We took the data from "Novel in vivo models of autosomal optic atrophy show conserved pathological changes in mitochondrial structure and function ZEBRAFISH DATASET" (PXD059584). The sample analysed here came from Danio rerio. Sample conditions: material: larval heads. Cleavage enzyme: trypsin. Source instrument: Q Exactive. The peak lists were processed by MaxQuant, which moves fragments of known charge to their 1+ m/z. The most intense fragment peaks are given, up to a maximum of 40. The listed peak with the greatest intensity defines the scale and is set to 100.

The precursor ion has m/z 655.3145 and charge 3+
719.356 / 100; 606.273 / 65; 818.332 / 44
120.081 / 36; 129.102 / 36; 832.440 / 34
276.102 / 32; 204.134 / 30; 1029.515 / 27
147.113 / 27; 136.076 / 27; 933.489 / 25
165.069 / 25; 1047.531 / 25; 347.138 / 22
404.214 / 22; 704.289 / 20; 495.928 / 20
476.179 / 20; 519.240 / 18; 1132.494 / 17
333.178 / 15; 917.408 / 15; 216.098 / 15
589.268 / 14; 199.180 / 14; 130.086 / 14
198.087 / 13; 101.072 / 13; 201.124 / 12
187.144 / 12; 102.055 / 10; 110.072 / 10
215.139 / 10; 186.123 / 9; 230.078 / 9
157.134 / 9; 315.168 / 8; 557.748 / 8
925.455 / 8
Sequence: M[+15.9949]QAELDNVNTLLSDAEGK
Chance of being right: 99%
PTMs: oxidation on M1 | Monoisotopic mass: 1962.9204 Da | Intensity explained: 82% | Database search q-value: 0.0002 | Protein match: Myosin-9 isoform X1 (myh9b, A0AC58J082) | Residues: 1281-1298 | Organism: Danio rerio
Labelled peaks: Q immonium at 101.072, E immonium at 102.055, y(1)-H2O at 129.102, y(1)-NH3 at 130.086, y(1) at 147.113, y(2)-H2O at 186.123, int TL-CO at 187.144, int NT-H2O at 198.087, int LS at 201.124, y(2) at 204.134, int TL at 215.139, int NT at 216.098, int DN at 230.078, b(2) at 276.102, y(3)-H2O at 315.168, y(3) at 333.178, b(3) at 347.138, y(4) at 404.214, b(4) at 476.179, y(5) at 519.240, b(5) at 589.268, y(6) at 606.273, b(6) at 704.289, y(7) at 719.356, b(7) at 818.332, y(8) at 832.440, b(8) at 917.408, y(9) at 933.489, y(10)-H2O at 1029.515, y(10) at 1047.531, b(10) at 1132.494